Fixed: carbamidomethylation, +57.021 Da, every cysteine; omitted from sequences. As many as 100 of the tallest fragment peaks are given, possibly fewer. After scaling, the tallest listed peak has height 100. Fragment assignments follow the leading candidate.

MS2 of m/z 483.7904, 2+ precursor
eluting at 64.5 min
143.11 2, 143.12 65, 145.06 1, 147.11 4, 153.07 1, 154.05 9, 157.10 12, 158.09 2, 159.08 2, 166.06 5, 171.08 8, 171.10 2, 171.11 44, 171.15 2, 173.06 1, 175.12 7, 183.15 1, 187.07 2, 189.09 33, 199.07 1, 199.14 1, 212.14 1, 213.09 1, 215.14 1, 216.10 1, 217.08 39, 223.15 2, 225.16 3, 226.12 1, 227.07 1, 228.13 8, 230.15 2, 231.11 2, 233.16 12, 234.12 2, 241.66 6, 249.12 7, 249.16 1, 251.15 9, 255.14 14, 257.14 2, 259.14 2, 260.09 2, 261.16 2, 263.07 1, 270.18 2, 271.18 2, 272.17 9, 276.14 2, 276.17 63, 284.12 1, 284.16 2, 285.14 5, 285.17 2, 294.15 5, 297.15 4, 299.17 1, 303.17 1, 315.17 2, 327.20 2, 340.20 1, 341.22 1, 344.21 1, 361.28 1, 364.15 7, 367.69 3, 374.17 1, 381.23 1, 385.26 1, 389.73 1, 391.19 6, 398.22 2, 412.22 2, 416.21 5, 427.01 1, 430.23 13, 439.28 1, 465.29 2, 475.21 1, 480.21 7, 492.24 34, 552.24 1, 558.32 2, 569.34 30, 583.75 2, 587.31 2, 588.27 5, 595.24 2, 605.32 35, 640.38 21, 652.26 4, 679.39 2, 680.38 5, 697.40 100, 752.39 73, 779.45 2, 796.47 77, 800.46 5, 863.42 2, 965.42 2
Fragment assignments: 175.12: y1 +R, 272.17: y2 +P, 385.26: y3 +L, 569.34: y5 +SP, 285.17: y5^2, 640.38: y6 +A, 697.40: y7 +G, 796.47: y8 +V, 171.11: b2 +AV, 270.18: b3 +V, 327.20: b4 +G, 158.09: y1-NH3, 255.14: y2-NH3, 276.17: y5-H2O^2, 679.39: y7-H2O, 340.20: y7-H2O^2, 389.73: y8-H2O^2, 143.12: a2, 157.10: internal-VG, 159.08: internal-AS, 171.15: internal-VV-CO, 199.14: internal-VV, 216.10: internal-GAS, 228.13: internal-VGA, 315.17: internal-VGAS
Ranking: {"AVVGASPLPR": 0.99}
Molecular formula: C43H75N13O12 | Cleavages seen: 7 of 9 | Neutral mass: 965.566 Da | Order taken from the database: A1-V2, S6-P7

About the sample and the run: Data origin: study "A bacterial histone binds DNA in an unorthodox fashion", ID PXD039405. Sample conditions: organism: Bdellovibrio bacteriovorus; material: cells; extract: whole cell extract; method: Q Exactive, HCD, 120 min gradient. Cleavage enzyme: trypsin. Note that fragmentation was by HCD.